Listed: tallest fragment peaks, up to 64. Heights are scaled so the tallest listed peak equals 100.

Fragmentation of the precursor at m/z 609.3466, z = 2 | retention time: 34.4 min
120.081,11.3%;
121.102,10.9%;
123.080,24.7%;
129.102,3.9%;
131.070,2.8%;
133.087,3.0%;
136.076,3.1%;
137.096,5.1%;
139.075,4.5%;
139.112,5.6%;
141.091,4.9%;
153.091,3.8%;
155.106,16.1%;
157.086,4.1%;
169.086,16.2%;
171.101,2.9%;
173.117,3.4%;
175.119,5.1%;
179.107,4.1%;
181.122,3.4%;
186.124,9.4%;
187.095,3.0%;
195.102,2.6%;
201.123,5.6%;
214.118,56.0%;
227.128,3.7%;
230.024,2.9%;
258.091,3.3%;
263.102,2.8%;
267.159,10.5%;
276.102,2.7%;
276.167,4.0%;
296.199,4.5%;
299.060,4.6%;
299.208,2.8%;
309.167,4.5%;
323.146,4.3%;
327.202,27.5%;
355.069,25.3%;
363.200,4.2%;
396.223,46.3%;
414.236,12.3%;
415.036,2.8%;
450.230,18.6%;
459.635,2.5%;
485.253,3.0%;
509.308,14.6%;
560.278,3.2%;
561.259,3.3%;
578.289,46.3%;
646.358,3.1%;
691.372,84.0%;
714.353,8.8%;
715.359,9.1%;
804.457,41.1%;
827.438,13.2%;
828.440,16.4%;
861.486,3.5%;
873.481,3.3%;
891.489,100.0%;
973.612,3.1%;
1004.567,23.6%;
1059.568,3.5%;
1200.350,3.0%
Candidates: {"(carb)-GILSLIQSSTR": "confident"}
PTMs: carbamylation on the N-terminus; Elemental formula: C51H92N16O18; Calculated monoisotopic mass: 1216.6776 Da; Precursor error: +0.9 ppm; Protein: Mitochondrial fission factor (MFF, Q9GZY8); Species: Homo sapiens; Observed mass: 1216.679 Da
Marked peaks: 175.119 = y1; 276.167 = y2; 363.200 = y3; 450.230 = y4; 578.289 = y5; 691.372 = y6; 804.457 = y7; 891.489 = y8; 1004.567 = y9; 214.118 = b2; 327.202 = b3; 414.236 = b4; 560.278 = y5-H2O; 561.259 = y5-NH3; 873.481 = y8-H2O; 396.223 = b4-H2O; 509.308 = b5-H2O; 186.124 = a2; 299.208 = a3; 201.123 = int LS

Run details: The sample was prepared from Homo sapiens. Sample conditions: run type: fraction series; strain: HEK293; material: cells; fraction: 08. Digestion: trypsin. Which fragmentation method? HCD.